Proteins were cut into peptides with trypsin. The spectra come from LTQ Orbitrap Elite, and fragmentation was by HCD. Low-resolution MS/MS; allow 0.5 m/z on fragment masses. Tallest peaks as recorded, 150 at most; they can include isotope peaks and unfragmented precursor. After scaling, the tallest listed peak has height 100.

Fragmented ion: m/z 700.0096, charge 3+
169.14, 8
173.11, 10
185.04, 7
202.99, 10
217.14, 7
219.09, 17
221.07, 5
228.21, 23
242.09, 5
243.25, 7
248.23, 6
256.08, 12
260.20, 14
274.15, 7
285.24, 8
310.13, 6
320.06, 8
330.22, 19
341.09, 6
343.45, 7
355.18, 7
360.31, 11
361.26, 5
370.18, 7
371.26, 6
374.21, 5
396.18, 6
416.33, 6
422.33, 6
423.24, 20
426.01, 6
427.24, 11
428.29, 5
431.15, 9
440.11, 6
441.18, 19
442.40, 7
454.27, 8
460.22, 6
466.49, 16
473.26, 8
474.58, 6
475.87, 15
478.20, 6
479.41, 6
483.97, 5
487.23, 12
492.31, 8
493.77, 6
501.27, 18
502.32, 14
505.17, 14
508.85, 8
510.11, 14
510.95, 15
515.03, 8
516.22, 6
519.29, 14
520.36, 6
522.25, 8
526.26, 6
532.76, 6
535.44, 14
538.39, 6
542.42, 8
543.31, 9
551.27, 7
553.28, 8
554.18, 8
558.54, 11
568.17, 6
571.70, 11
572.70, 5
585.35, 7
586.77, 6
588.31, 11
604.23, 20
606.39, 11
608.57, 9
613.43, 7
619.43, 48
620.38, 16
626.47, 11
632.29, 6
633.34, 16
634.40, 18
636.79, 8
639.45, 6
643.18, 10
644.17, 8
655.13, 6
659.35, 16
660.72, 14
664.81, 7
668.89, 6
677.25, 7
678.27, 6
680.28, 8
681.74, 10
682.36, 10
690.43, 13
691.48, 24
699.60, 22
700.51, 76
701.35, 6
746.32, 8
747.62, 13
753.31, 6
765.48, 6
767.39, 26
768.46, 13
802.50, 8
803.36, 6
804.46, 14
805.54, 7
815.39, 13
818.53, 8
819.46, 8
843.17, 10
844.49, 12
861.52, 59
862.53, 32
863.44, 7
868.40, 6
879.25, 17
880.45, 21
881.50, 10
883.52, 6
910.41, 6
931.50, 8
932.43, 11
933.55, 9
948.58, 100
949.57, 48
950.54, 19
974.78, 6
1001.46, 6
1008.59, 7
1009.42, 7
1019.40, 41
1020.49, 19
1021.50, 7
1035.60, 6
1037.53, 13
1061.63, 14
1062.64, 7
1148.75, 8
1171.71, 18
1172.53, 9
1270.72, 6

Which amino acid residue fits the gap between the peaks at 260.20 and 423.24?
Measured gap 163.04 versus residue mass 163.06: a match to tyrosine (Y).

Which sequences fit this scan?
AM[+15.9949]TGGATASDASISGNAPVYLK
Assignment confidence: 0.99

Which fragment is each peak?
219.09: b2
243.25: y2-NH3
260.20: y2
423.24: y3
475.87: b11++
487.23: b6-H2O
505.17: b6
519.29: b12++
588.31: b7-H2O
606.39: b7
619.43: y5
620.38: y5 M+1
677.25: b8
690.43: y6
746.32: b9-H2O
804.46: y7
805.54: y7 M+1
844.49: y8-NH3
861.52: y8
862.53: y8 M+1
931.50: y9-NH3 or y20-H2O++
932.43: b11-H2O
948.58: y9
949.57: y9 M+1
1019.40: b12-H2O
1020.49: b12-H2O M+1
1037.53: b12
1061.63: y10
1062.64: y10 M+1
1148.75: y11